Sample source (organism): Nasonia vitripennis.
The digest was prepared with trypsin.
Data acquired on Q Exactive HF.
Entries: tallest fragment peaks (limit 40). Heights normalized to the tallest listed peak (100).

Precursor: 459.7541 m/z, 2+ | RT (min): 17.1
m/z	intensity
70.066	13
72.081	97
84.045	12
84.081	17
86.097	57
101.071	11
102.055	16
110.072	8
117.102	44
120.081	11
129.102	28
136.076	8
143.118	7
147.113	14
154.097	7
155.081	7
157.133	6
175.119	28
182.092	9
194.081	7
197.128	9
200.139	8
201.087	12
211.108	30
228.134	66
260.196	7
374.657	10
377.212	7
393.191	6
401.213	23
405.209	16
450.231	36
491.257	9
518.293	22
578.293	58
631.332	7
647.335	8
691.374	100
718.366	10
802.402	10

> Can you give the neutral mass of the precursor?
In daltons, 917.494, from (m/z − 1.00728) × 2.

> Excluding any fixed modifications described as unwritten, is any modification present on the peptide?
No.

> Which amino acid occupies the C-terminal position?
R, that is, arginine.

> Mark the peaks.
175.12 y1 +R, 377.21 y3 +TT, 491.26 y4 +N, 578.29 y5 +S, 691.37 y6 +L, 228.13 b2 +VQ, 802.40 y7-17, 401.21 y7-18^2, 211.11 b2-17, 200.14 a2, 72.08 imm(V), 84.05 imm(Q-17), 86.10 imm(L/I), 101.07 imm(Q)

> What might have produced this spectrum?
VQLSNTTR - 99%

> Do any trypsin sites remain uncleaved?
No missed cleavages.